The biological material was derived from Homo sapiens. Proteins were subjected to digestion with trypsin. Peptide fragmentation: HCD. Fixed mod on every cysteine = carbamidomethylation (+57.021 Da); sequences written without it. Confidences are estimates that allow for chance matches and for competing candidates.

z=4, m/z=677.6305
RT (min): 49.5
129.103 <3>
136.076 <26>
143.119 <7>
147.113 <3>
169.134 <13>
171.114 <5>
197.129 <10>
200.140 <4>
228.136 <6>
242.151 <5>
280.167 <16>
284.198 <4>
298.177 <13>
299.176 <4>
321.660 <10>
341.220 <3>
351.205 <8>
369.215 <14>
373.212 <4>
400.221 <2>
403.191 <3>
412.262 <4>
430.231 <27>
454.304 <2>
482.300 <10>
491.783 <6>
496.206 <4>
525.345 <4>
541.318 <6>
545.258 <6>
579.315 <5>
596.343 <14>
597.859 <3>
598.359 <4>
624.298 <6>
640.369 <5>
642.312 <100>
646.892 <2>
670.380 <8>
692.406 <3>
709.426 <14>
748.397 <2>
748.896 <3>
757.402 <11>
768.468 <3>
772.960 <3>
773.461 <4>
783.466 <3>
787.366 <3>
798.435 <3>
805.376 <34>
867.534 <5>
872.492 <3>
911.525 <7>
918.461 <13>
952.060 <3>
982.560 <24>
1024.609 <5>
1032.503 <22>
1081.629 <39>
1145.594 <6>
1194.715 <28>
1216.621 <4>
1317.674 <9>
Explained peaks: 129.10 (y1-H2O), 136.08 (immonium Y), 143.12 (a2), 147.11 (y1), 169.13 (internal PV-CO), 171.11 (b2), 197.13 (internal PV), 200.14 (internal IN-CO), 228.14 (internal IN), 242.15 (internal LQ), 280.17 (internal PVT-H2O), 284.20 (b3), 298.18 (internal PVT), 321.66 (y6^2), 341.22 (internal INL), 369.22 (internal PVTA), 373.21 (y3), 400.22 (internal TAIN), 403.19 (y7^2), 430.23 (y4), 482.30 (internal PVTAI), 491.78 (b9^2), 496.21 (internal PDGPE), 525.35 (b5), 541.32 (b10^2), 545.26 (y5), 596.34 (internal PVTAIN), 597.86 (b11^2), 598.36 (b11^2+i), 624.30 (y6-H2O), 640.37 (b6), 642.31 (y6), 748.40 (y14-H2O^2), 748.90 (y14-H2O^2+i), 757.40 (y14^2), 768.47 (b7), 772.96 (b15-H2O^2), 773.46 (b15-H2O^2+i), 787.37 (y7-H2O), 805.38 (y7), 867.53 (b8), 918.46 (y8), 982.56 (b9), 1032.50 (y9), 1081.63 (b10), 1145.59 (y10), 1194.72 (b11), 1216.62 (y11), 1317.67 (y12)
Proposed peptide: GILQLDKVDVIPVTAINLYPDGPEK
Confidence: secure, 99%
Elemental formula: C124H203N29O38
Calculated monoisotopic mass: 2706.4844 Da
Error: +3.1 ppm
Explained intensity: 88%
Bonds covered: 20 of 24
Protein match: Glycoprotein integral membrane protein 1 (GINM1, Q9NU53)
Residues: 295-319
Observed mass: 2706.493 Da
Residues whose order the peaks leave open: G1-I2, Q4-L5, P12-V13, P23-E24